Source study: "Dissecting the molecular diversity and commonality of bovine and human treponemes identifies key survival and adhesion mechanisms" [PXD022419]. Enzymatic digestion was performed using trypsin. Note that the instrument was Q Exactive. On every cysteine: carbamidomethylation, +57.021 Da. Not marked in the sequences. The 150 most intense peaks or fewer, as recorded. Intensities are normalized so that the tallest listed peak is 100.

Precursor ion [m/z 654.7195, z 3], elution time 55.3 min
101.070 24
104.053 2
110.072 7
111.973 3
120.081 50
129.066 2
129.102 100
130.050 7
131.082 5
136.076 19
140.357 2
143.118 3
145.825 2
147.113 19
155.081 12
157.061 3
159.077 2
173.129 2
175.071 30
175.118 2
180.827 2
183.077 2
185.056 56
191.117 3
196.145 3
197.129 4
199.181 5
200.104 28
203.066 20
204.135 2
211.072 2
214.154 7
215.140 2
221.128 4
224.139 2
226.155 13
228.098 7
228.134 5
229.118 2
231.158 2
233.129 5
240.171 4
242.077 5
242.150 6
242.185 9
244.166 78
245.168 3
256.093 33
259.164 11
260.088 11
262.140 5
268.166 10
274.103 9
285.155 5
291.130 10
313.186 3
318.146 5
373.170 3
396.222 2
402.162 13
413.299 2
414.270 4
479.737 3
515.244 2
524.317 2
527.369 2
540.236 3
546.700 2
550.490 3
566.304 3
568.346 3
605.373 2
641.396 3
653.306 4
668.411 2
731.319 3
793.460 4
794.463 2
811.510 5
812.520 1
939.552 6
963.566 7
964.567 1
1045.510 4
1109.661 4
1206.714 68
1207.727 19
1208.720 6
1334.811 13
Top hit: DSAQIIKPGIQGLNLGLPK (prob. 99%)
Formula: C88H152N24O26; Mass error: +2.9 ppm; Share of listed intensity explained: 71%; Bonds covered: 13 of 18; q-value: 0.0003; From protein: ABC transporter periplasmic substrate-binding protein (TPE_0248, S6A7V5); Precursor neutral mass: 1961.137 Da; Stretches of unproven order: D1-S2, G9-I10, G12-L13, N14-L15, G16-L17
Assigned peaks: 101.070 = immonium Q, 129.102 = y1-H2O, 131.082 = int SA-CO, 147.113 = y1, 155.081 = int PG, 159.077 = int SA, 175.071 = a2, 185.056 = b2-H2O, 200.104 = int AQ, 203.066 = b2, 214.154 = int QI-CO, 226.155 = y2-H2O, 228.134 = int LN, 242.150 = int QI, 242.185 = int IK, 244.166 = y2, 245.168 = y2 M+1, 256.093 = b3-H2O, 268.166 = int PGI, 274.103 = b3, 285.155 = int GLN, 313.186 = int AQI, 396.222 = int PGIQ, 402.162 = b4, 414.270 = y4, 515.244 = b5, 641.396 = y6, 811.510 = y8, 812.520 = y8 M+1, 939.552 = y9, 1109.661 = y11, 1206.714 = y12, 1207.727 = y12 M+1, 1208.720 = y12 M+2, 1334.811 = y13